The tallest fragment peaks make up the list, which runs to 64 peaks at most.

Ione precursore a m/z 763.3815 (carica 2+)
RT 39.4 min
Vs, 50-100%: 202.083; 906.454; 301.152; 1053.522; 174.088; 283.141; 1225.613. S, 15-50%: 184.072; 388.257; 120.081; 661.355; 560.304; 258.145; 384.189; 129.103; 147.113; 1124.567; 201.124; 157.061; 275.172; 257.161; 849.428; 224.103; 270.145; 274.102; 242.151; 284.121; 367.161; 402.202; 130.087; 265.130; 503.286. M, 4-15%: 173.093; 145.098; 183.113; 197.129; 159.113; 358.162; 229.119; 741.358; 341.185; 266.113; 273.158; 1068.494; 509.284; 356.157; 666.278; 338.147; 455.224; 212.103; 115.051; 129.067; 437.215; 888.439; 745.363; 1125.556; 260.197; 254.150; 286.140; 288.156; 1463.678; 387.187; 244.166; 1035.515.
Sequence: NSVTAFGSTTGDLQK
Chance of being right: 99%
Chemical formula: C64H104N18O25
Error: +4.2 ppm
Share of listed intensity explained: 79%
From protein: HAMP domain-containing protein (FUT82_10275, A0AAE6IU31)
Position in protein: 371-385
Explained peaks: 202.083 is b2; 906.454 is y9; 301.152 is b3; 1053.522 is y10; 174.088 is a2; 283.141 is b3-H2O; 1225.613 is y12; 184.072 is b2-H2O; 388.257 is y3; 120.081 is imm F; 661.355 is y6; 560.304 is y5; 258.145 is y2-NH3; 384.189 is b4-H2O; 129.103 is y1-H2O; 147.113 is y1; 1124.567 is y11; 201.124 is int VT; 275.172 is y2; 257.161 is y2-H2O; 849.428 is y8; 270.145 is int SVT-H2O; 274.102 is int TGD; 242.151 is int LQ; 284.121 is b3-NH3; 402.202 is b4; 130.087 is y1-NH3; 503.286 is y4; 173.093 is int TA; 145.098 is int TA-CO; 183.113 is int VT-H2O; 229.119 is int DL; 273.158 is a3; 455.224 is b5-H2O; 888.439 is y9-H2O; 286.140 is int GDL; 288.156 is int SVT; 387.187 is int TGDL; 1035.515 is y10-H2O

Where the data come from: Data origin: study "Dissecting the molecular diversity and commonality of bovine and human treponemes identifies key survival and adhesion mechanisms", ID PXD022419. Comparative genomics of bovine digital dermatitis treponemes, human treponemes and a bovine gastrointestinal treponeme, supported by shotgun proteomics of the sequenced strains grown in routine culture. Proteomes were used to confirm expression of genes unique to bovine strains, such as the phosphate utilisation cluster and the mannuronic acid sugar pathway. Sample details: material: cell pellet. Proteolysis: trypsin. Acquired on Q Exactive.